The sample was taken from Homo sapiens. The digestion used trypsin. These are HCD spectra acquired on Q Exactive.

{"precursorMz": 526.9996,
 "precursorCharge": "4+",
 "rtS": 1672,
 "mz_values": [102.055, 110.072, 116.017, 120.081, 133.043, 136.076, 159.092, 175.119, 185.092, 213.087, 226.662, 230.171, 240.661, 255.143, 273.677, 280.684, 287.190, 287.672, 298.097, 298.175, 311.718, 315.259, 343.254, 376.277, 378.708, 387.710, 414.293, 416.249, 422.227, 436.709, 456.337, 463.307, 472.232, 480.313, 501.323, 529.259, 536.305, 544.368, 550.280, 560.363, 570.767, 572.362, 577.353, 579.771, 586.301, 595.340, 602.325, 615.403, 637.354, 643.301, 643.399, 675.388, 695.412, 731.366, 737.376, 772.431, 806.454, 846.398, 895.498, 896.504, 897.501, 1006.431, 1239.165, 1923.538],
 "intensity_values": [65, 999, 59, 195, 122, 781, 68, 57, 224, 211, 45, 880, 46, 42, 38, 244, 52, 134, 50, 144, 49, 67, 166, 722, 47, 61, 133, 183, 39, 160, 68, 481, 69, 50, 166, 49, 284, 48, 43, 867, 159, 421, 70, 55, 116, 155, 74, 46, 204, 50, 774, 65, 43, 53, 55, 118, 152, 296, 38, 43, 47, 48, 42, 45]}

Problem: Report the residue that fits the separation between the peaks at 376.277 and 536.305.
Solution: Between the peaks lies a gap of 160.028, matching cysteine (C) with carbamidomethylation, for which the residue mass is 160.031.

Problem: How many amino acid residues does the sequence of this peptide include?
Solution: 12 residues in total.

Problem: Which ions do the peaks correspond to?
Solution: 376.28 [y1 +K(tmt)], 536.31 [y2 +C(cam)], 637.35 [y3 +T], 387.71 [y4²⁺ +H], 550.28 [y7²⁺ +HTS], 416.25 [b1 +(tmt)-W], 602.33 [b2 +W], 731.37 [b3 +E], 846.40 [b4 +D], 1006.43 [b5 +C(cam)], 378.71 [y4-H2O²⁺], 102.06 [imm(E)], 110.07 [imm(H)], 133.04 [imm(C(cam))], 159.09 [imm(W)], 230.17 [cleaved tag]

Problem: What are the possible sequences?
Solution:
1. (tmt)-WWEDC(cam)HTSHTC(cam)K(tmt), very high